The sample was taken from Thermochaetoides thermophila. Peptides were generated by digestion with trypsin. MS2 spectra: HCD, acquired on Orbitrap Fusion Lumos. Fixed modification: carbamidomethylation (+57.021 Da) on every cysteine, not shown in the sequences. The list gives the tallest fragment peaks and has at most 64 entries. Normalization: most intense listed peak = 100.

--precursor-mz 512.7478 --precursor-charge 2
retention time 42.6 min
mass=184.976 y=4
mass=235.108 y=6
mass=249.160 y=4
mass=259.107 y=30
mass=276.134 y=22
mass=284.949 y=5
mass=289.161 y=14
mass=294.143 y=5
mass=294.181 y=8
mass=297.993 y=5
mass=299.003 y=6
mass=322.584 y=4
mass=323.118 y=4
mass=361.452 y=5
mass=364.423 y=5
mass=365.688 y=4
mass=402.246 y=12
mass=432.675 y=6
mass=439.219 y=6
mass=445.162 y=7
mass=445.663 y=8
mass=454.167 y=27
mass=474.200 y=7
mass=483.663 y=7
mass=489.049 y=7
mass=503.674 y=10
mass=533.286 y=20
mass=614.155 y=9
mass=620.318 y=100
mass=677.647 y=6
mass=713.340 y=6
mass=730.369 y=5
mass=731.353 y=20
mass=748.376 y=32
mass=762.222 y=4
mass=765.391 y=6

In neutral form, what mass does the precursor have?
1023.481 Da; that is (m/z − 1.00728) times 2.

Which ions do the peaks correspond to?
620.32  y5
748.38  y6
259.11  b2-18
276.13  FQ internal
533.29  y4
731.35  y6-17
289.16  y2
402.25  y3
474.20  b4-18
439.22  y7-18^2+
730.37  y6-18
365.69  y6-18^2+

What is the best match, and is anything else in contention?
(+42.01)-SFQSMLNR, 99%

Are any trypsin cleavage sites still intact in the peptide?
Zero missed sites.

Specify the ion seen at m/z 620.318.
m/z 620.318 is due to y5, that is, the last 5 residues (SMLNR), charge 1+.

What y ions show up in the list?
y2, y3, y4, y5 and y6.

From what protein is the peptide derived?
calcium/calmodulin-dependent protein kinase (CTHT_0057770, G0SCM6, Chaetomium thermophilum), residues 2 to 9.